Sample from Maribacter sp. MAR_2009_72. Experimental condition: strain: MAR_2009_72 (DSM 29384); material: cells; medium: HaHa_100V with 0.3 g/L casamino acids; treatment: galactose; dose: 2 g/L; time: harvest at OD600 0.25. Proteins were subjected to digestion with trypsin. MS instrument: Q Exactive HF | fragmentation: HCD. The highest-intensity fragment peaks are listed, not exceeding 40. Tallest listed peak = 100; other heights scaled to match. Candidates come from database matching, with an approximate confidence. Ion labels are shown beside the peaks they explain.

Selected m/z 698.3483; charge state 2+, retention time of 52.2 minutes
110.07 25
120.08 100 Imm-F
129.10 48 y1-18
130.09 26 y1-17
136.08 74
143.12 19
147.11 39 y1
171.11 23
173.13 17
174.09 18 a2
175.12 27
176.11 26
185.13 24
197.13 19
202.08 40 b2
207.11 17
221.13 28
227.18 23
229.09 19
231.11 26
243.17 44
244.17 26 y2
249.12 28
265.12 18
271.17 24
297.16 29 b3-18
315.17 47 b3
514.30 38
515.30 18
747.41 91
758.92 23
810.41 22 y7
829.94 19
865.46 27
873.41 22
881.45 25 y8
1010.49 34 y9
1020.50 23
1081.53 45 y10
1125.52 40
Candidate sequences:
1. NSLAEASFFNAPK - 99%
Molecular formula: C63H94N16O20
Calculated mass: 1394.6830 Da
Share of listed intensity explained: 39%
Bonds covered: 7 of 12
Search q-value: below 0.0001
Order taken from the database: N1-S2, S7-A11